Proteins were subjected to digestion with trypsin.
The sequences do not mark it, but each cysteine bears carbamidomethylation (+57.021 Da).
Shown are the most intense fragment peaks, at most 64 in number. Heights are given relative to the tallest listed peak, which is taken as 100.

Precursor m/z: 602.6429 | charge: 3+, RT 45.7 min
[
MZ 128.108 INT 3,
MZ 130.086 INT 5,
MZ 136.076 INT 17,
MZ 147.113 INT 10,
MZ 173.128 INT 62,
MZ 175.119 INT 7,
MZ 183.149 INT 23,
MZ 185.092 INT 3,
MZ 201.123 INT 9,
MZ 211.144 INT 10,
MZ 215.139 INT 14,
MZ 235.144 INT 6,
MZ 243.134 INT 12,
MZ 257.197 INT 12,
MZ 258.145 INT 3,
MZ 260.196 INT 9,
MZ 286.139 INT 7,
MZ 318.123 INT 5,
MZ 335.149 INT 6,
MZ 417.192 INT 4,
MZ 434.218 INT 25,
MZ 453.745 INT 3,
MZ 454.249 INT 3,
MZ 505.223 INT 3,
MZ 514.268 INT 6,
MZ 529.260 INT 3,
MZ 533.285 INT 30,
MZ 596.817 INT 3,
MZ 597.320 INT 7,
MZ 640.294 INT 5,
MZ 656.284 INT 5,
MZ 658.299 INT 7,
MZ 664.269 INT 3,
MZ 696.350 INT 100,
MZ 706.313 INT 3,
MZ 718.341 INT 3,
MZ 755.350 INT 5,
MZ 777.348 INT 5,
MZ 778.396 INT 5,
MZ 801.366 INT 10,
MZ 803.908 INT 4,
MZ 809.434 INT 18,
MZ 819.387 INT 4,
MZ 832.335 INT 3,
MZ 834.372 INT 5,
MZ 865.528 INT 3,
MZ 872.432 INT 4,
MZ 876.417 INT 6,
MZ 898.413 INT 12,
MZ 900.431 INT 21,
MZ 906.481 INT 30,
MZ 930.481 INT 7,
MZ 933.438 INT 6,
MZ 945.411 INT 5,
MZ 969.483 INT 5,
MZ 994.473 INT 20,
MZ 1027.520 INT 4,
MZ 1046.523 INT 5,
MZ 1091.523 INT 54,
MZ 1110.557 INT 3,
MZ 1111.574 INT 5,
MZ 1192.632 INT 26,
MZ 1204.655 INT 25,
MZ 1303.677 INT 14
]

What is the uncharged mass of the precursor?
Using (m/z − 1.00728) × 3, the mass is 1804.907 Da.

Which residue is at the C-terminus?
Arginine, i.e. R.

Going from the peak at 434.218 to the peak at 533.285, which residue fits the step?
Spacing 99.067 -> valine (V), residue mass 99.068.

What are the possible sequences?
IEEGKEDVPIYVVCR (99%)

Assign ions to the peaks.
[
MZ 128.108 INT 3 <?>,
MZ 130.086 INT 5 <?>,
MZ 136.076 INT 17 <Y immonium>,
MZ 147.113 INT 10 <?>,
MZ 173.128 INT 62 <?>,
MZ 175.119 INT 7 <y1>,
MZ 183.149 INT 23 <internal PI-CO>,
MZ 185.092 INT 3 <?>,
MZ 201.123 INT 9 <?>,
MZ 211.144 INT 10 <internal PI>,
MZ 215.139 INT 14 <a2>,
MZ 235.144 INT 6 <?>,
MZ 243.134 INT 12 <b2>,
MZ 257.197 INT 12 <?>,
MZ 258.145 INT 3 <internal KE>,
MZ 260.196 INT 9 <?>,
MZ 286.139 INT 7 <?>,
MZ 318.123 INT 5 <y2-NH3>,
MZ 335.149 INT 6 <y2>,
MZ 417.192 INT 4 <y3-NH3>,
MZ 434.218 INT 25 <y3>,
MZ 453.745 INT 3 <y7 2+>,
MZ 454.249 INT 3 <?>,
MZ 505.223 INT 3 <?>,
MZ 514.268 INT 6 <?>,
MZ 529.260 INT 3 <?>,
MZ 533.285 INT 30 <y4>,
MZ 596.817 INT 3 <?>,
MZ 597.320 INT 7 <?>,
MZ 640.294 INT 5 <?>,
MZ 656.284 INT 5 <?>,
MZ 658.299 INT 7 <?>,
MZ 664.269 INT 3 <?>,
MZ 696.350 INT 100 <y5>,
MZ 706.313 INT 3 <?>,
MZ 718.341 INT 3 <?>,
MZ 755.350 INT 5 <?>,
MZ 777.348 INT 5 <?>,
MZ 778.396 INT 5 <?>,
MZ 801.366 INT 10 <b7>,
MZ 803.908 INT 4 <?>,
MZ 809.434 INT 18 <y6>,
MZ 819.387 INT 4 <?>,
MZ 832.335 INT 3 <?>,
MZ 834.372 INT 5 <?>,
MZ 865.528 INT 3 <?>,
MZ 872.432 INT 4 <a8>,
MZ 876.417 INT 6 <?>,
MZ 898.413 INT 12 <?>,
MZ 900.431 INT 21 <b8>,
MZ 906.481 INT 30 <y7>,
MZ 930.481 INT 7 <?>,
MZ 933.438 INT 6 <?>,
MZ 945.411 INT 5 <?>,
MZ 969.483 INT 5 <?>,
MZ 994.473 INT 20 <?>,
MZ 1027.520 INT 4 <?>,
MZ 1046.523 INT 5 <?>,
MZ 1091.523 INT 54 <?>,
MZ 1110.557 INT 3 <b10>,
MZ 1111.574 INT 5 <?>,
MZ 1192.632 INT 26 <?>,
MZ 1204.655 INT 25 <?>,
MZ 1303.677 INT 14 <?>
]